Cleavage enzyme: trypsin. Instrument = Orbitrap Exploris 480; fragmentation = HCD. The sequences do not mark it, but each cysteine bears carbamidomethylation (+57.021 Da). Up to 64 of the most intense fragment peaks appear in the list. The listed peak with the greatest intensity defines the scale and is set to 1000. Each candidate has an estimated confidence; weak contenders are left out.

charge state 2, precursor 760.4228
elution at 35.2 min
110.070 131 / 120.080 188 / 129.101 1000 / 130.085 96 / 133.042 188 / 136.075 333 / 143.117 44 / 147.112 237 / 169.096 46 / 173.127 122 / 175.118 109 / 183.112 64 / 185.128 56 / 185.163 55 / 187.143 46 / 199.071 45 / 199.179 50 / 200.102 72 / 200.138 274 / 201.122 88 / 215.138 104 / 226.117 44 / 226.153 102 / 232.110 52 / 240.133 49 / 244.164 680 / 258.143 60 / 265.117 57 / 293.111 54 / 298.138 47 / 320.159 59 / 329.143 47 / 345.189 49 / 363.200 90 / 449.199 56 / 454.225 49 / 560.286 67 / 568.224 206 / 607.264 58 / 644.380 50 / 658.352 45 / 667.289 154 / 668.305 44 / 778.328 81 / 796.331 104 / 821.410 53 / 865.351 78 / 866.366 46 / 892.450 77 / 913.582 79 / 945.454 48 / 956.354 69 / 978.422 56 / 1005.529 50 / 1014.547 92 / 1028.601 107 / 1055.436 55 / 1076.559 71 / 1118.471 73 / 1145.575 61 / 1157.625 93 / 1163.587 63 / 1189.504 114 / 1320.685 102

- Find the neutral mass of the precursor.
  The neutral mass is 1518.831 Da, from (m/z − 1.00728) × 2.

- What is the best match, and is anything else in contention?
  AKYEN[Deamidated]GVLSISIPK
How sure: 0.95
Could also be: n/a

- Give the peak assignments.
  129.101 y1-H2O
130.085 y1-NH3
136.075 imm. Y
147.112 y1
183.112 b2-NH3
200.138 b2
226.153 y2-H2O
244.164 y2
345.189 b3-H2O
363.200 b3
607.264 b5
913.582 y9
945.454 b9-H2O
1028.601 y10
1076.559 b10
1145.575 b11-H2O
1157.625 y11
1163.587 b11
1320.685 y12

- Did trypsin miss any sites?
  The number of missed sites is 1: after K2.

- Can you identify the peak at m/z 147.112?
  m/z 147.112 = y1; the last residue (K), charge 1+.